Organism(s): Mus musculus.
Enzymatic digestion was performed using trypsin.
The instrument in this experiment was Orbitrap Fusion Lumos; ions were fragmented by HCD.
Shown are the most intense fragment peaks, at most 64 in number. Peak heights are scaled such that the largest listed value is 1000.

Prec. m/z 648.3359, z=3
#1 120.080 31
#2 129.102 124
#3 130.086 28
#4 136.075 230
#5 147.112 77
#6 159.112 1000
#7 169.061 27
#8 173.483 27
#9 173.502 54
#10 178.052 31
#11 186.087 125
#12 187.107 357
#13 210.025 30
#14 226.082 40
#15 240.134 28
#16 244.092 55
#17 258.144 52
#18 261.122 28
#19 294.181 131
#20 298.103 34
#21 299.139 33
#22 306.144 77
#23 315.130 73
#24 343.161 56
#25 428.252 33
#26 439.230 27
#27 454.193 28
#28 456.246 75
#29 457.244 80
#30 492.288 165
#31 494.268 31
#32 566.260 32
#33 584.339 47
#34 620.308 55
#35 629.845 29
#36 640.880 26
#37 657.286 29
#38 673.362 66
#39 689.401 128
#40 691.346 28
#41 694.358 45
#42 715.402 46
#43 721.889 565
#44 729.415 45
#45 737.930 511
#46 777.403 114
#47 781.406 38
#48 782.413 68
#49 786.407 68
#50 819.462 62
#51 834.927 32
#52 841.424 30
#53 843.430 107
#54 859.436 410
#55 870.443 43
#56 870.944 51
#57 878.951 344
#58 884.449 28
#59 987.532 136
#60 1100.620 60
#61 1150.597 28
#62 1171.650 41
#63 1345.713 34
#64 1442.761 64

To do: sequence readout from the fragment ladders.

The neutral mass of the precursor (m/z 648.3359, 3+) is 1941.986 Da.

y series (read from the C-terminus; start 19.018, water plus a proton):
y1 147.112: +128.094 = K
y2 294.181: +147.069 = F
y3 457.244: +163.063 = Y
y4 620.308: +163.064 = Y
y5 691.346: +71.038 = A
y7 859.436: +168.090 = a gap consistent with A + P
y8 987.532: +128.096 = K
y9 1100.620: +113.088 = L/I
y10 1171.650: +71.030 = A
y12 1345.713: +174.063 = maybe S + S
y13 1442.761: +97.048 = P
Intact peptide (MH+) less the final y ion: 500.23 = an unassigned stretch

From a start of one proton (1.007), the b ions read from the N-terminal end:
b2 187.107: +186.100 = a gap consistent with S + V
b3 258.144: +71.037 = A

Across the two ladders, b 258.144 to the complement of y 1442.761: 243.10 = a gap consistent with D + Q, or E + N, or G + W

Partial sequence: [186.100]A[243.10]P[174.063]ALK[168.090]AYYFK. L is written for L/I.

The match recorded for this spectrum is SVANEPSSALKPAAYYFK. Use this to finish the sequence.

- SV: calculated 186.100, observed 186.100
- NE: calculated 243.086, observed 243.10
- SS: calculated 174.064, observed 174.063
- PA: calculated 168.090, observed 168.090
Total: 1941.984 Da calculated, 1941.986 Da from the precursor.

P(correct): 0.99
Identified fragments:
  147.112 y1
  294.181 y2
  457.244 y3
  620.308 y4
  691.346 y5
  859.436 y7
  987.532 y8
  494.268 y8^2+
  1100.620 y9
  1171.650 y10
  629.845 y11^2+
  1345.713 y12
  673.362 y12^2+
  1442.761 y13
  721.889 y13^2+
  786.407 y14^2+
  843.430 y15^2+
  878.951 y16^2+
  187.107 b2
  258.144 b3
  129.102 y1-H2O
  130.086 y1-NH3
  777.403 y14-H2O^2+
  870.443 y16-NH3^2+
  240.134 b3-H2O
  159.112 a2
  186.087 AN internal
  226.082 NE-H2O internal
  244.092 NE internal
  306.144 AAY internal
  315.130 ANE internal
  343.161 PSSA internal
  456.246 PSSAL internal
  566.260 PAAYY internal
  584.339 PSSALK internal
  120.080 F immonium
  136.075 Y immonium
  870.944 y16-NH3^2+ 13C